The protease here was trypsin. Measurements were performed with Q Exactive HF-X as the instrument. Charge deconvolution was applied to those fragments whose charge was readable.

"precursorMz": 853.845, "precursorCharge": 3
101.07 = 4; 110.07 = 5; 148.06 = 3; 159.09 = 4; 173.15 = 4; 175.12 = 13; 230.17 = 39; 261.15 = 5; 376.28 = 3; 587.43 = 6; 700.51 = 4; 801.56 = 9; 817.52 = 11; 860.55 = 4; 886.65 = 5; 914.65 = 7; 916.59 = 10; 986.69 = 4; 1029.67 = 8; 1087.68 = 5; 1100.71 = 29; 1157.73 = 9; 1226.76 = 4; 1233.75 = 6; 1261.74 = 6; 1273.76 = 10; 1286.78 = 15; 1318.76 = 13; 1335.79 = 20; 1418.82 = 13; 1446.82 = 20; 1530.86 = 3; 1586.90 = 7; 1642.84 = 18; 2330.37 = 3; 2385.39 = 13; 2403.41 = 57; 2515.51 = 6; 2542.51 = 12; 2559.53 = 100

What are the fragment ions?
175.12 [y_1 +R]; 860.55 [y_5]; 1087.68 [y_7 +NL]; 1273.76 [y_8 +W]; 1530.86 [y_10 +QE]; 817.52 [b_3 +[TMT6plex]-TK[TMT6plex]E]; 916.59 [b_4 +V]; 1029.67 [b_5 +I]; 1157.73 [b_6 +Q]; 1286.78 [b_7 +E]; 1586.90 [b_9 +WN]; 2559.53 [prec]; 101.07 [immonium Q]; 159.09 [immonium W]; 230.17 [intact tag]

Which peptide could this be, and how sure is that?
1) [TMT6plex]-TK[TMT6plex]EVIQEWNLTNIK[TMT6plex]R [firm]

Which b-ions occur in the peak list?
b3, b4, b5, b6, b7 and b9.

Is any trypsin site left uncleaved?
It contains 2, located after K2 and K14.

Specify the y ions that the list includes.
y1, y5, y7, y8 and y10.

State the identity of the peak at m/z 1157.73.
The identity of the m/z 1157.73 peak is b_6: the first 6 residues (TKEVIQ), charge 1+.